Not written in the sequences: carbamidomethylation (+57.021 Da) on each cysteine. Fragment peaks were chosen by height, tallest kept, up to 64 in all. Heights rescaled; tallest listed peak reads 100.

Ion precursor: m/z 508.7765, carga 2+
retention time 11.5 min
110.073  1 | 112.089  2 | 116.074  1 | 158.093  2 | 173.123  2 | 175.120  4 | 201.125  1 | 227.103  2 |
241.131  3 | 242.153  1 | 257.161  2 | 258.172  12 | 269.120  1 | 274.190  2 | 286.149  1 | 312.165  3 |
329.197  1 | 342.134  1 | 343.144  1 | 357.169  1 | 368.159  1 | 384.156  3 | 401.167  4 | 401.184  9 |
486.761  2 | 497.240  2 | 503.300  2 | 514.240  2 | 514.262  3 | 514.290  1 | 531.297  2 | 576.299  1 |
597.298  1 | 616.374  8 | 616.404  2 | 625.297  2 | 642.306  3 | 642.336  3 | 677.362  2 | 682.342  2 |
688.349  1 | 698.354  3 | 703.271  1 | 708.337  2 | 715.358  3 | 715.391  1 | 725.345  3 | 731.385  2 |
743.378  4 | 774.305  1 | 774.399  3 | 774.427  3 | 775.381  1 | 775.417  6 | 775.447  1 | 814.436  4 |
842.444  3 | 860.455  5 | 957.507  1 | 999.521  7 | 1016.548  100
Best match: REDLQTVR (high, 99%)
Molecular formula: C41H73N15O15
Monoisotopic mass: 1015.5411 Da
Matched intensity: 63%
Cleavages seen: 7 of 7
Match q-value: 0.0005
Observed mass: 1015.538 Da
Order taken from the database: none
Peaks accounted for: 175.12 is y1; 274.19 is y2; 503.30 is y4; 616.37 is y5; 731.39 is y6; 860.46 is y7; 286.15 is b2; 401.18 is b3; 514.26 is b4; 642.31 is b5; 743.38 is b6; 842.44 is b7; 158.09 is y1-NH3; 257.16 is y2-NH3; 269.12 is b2-NH3; 384.16 is b3-NH3; 497.24 is b4-NH3; 625.30 is b5-NH3; 725.35 is b6-H2O; 1016.55 is parent; 112.09 is immonium R-NH3

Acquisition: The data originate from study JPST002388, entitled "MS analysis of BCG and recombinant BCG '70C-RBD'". Sample details: organism: Mycobacterium bovis BCG; medium: Sauton medium; extract: SDS-PAGE gel band, in-gel trypsin digest. The sample was digested using trypsin. Instrument: TripleTOF 5600.